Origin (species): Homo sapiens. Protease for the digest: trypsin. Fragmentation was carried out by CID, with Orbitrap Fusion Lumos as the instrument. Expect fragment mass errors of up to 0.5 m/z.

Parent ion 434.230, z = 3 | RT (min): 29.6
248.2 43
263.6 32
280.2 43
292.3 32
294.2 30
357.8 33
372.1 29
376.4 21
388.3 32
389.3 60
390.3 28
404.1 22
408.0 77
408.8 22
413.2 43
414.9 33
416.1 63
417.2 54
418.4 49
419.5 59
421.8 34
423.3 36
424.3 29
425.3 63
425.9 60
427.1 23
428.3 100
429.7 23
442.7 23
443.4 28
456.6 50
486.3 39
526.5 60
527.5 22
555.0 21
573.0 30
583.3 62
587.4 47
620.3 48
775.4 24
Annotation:
389.3: y3
526.5: y4
263.6: y4++
583.3: y5
292.3: y5++
357.8: y6++
587.4: b3
294.2: b3++
775.4: b5
388.3: b5++
376.4: b8+++
372.1: y3-NH3
555.0: b8-H2O++
428.3: p-H2O+++
527.5: y4 iso1
Interpretation: [TMT6plex]-HGYMGHLTR
Estimated probability: 99%
Elemental formula: C54[13C]4H90N17[15N]O14S | Bonds covered: 5 of 8 | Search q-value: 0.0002 | Species: Homo sapiens | Observed mass: 1299.668 Da | Order not fixed by the main ion series: H1-Y3, L7-T8